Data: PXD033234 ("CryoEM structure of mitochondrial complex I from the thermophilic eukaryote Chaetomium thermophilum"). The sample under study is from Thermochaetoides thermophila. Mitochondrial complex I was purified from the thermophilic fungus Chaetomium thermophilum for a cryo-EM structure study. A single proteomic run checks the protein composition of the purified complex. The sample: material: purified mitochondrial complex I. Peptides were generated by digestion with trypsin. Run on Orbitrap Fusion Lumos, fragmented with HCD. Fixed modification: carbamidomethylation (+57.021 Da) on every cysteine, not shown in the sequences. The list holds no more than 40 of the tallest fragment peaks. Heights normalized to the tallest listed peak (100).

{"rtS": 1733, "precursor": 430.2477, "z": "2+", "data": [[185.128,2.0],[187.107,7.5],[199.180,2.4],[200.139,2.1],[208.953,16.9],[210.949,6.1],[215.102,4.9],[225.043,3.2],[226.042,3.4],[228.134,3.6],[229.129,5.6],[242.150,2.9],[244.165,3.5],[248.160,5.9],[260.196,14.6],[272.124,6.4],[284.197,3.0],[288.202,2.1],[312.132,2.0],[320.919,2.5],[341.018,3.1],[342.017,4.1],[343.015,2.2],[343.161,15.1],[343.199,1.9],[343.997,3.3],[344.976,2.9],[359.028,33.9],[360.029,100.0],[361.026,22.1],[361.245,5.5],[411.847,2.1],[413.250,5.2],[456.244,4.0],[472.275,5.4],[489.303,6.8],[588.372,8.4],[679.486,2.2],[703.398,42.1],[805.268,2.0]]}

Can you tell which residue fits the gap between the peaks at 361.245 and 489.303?
Spacing 128.058 -> glutamine (Q), residue mass 128.059.

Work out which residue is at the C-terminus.
Lysine, written K.

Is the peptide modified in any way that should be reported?
No modifications to list.

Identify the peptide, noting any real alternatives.
GVDVQLTK (prob. 0.99)

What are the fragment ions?
248.160: y2, 272.124: b3, 343.161: internal-DVQ, 343.199: y6-H2O²⁺, 361.245: y3, 456.244: internal-DVQL, 472.275: y4-NH3, 489.303: y4, 588.372: y5, 703.398: y6